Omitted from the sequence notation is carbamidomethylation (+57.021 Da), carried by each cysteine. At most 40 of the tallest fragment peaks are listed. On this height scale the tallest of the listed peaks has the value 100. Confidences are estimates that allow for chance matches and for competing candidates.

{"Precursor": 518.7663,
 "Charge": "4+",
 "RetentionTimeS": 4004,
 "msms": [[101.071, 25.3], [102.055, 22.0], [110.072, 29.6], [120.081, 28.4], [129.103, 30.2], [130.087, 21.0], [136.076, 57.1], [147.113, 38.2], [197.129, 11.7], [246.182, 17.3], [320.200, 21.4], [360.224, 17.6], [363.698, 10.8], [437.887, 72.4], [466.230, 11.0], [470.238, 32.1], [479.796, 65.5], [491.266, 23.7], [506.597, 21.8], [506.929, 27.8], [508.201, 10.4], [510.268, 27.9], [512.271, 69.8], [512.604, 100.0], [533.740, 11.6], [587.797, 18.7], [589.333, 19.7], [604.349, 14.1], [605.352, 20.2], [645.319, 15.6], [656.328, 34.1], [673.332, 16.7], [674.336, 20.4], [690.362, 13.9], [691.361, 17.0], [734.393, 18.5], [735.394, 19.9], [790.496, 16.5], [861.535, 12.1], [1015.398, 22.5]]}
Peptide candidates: {"SPDREDGEEVPAGGILFKR": 0.60, "something unlisted": 0.40}
Observed mass: 2071.036 Da
Peak annotations: 102.055: imm. E; 120.081: imm. F; 320.200: y_9+++; 479.796: y_9++; 508.201: b_9++; 735.394: y_14-H2O++; 790.496: y_7; 861.535: y_8; 1015.398: b_9
Probable co-eluting peptide: QLREYQELMNVK, 3+, precursor 517.61. Ions: 147.113: y_1; 246.182: y_2; 360.224: y_3; 491.266: y_4; 604.349: y_5; 690.362: b_5

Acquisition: Source species: Mus musculus. Conditions of this sample: genotype: wild type; health: healthy. Digestion: trypsin. Instrument: Q Exactive HF-X, HCD.